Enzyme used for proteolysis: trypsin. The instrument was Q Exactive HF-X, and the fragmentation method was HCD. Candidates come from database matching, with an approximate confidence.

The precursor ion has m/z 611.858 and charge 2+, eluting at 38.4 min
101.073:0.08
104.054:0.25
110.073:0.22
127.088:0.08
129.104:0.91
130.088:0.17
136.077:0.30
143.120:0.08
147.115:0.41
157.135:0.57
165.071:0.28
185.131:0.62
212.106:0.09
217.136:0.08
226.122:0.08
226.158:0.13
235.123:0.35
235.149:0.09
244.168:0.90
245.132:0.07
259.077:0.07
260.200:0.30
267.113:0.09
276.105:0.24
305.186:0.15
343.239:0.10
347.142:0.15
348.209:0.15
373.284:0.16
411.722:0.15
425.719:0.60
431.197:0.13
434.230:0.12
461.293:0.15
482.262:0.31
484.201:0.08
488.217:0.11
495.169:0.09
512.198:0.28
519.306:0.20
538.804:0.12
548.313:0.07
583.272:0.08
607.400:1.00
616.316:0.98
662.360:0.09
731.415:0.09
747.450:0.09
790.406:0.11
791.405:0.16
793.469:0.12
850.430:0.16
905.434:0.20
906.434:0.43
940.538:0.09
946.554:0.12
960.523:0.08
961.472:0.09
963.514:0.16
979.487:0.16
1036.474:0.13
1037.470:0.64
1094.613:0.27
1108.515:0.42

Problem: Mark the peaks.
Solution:
m/z 147.115: y1
m/z 260.200: y2
m/z 373.284: y3
m/z 607.400: y5
m/z 793.469: y7
m/z 940.538: y8
m/z 1094.613: y10
m/z 616.316: b6
m/z 850.430: b8
m/z 425.719: b8²⁺
m/z 963.514: b9
m/z 482.262: b9²⁺
m/z 538.804: b10²⁺
m/z 129.104: y1-H2O
m/z 130.088: y1-NH3
m/z 348.209: int(PHL)
m/z 431.197: int(PFAD)
m/z 461.293: int(PHLL)
m/z 110.073: imm(H)

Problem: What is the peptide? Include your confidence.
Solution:
#1 KGPFADPHLLK | near certain, 99%
Probably mixed in: IAMDENLEGTK, 2+, precursor 610.80. Ions: b2 185.131, y3 305.186, y4 434.230, y7 790.406, y8 905.434, y9 1036.474